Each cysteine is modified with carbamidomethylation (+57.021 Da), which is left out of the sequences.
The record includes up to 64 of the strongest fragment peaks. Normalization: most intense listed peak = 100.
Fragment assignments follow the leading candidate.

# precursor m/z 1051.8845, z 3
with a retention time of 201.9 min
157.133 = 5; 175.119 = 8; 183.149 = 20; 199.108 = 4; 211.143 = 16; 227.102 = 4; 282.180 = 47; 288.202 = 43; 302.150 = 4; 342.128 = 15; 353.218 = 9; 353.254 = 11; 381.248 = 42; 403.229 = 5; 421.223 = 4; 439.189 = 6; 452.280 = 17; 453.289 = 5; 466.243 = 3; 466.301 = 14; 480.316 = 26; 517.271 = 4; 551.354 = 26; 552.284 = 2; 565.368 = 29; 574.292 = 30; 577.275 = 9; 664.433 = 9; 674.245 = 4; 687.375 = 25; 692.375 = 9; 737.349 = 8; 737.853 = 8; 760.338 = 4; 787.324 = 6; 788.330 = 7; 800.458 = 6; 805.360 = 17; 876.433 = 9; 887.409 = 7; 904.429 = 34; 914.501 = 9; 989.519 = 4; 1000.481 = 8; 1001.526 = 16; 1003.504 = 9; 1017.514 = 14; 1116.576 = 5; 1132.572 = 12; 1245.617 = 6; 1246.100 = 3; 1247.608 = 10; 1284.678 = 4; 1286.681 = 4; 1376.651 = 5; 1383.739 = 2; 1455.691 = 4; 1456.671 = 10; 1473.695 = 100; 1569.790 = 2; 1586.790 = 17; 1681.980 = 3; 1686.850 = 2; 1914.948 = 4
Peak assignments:
- a2+, 157.133
- y1+, 175.119
- int. IP-CO, 183.149
- int. PE-CO, 199.108
- int. IP, 211.143
- int. PE, 227.102
- b3+, 282.180
- y2+, 288.202
- int. PFG, 302.150
- int. PED, 342.128
- int. PIAV, 381.248
- y3+, 403.229
- b5+, 466.301
- int. PIAVV, 480.316
- y4+, 517.271
- b6+, 565.368
- y5+, 574.292
- int. PFGFQ, 577.275
- b7+, 664.433
- int. PEDMSN, 674.245
- y6+, 687.375
- y13++, 737.349
- y13++ M+1, 737.853
- y7+, 800.458
- y8+, 914.501
- y9+, 1001.526
- y10+, 1132.572
- y11+, 1247.608
- y12+, 1376.651
- y13-H2O+, 1455.691
- y13-NH3+, 1456.671
- y13+, 1473.695
- y14+, 1586.790
Best match: AIPIAVVPFGFQGGNVLPEDMSNIIGNDLR
Certainty: 99%
Mods: none
Chemical formula: C142H225N37O42S
Calculated monoisotopic mass: 3152.6329 Da
Precursor mass error: -0.4 ppm
Bond coverage: 18 of 29
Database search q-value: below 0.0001
Taxon: Pseudomonas aeruginosa
Neutral mass: 3152.632 Da

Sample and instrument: Species sampled: Pseudomonas aeruginosa PAO1. Recorded for this sample: material: cells; medium: M9 minimal medium; time: 16 h (mid-log phase). Digestion: trypsin. What were the spectra measured on? Q Exactive.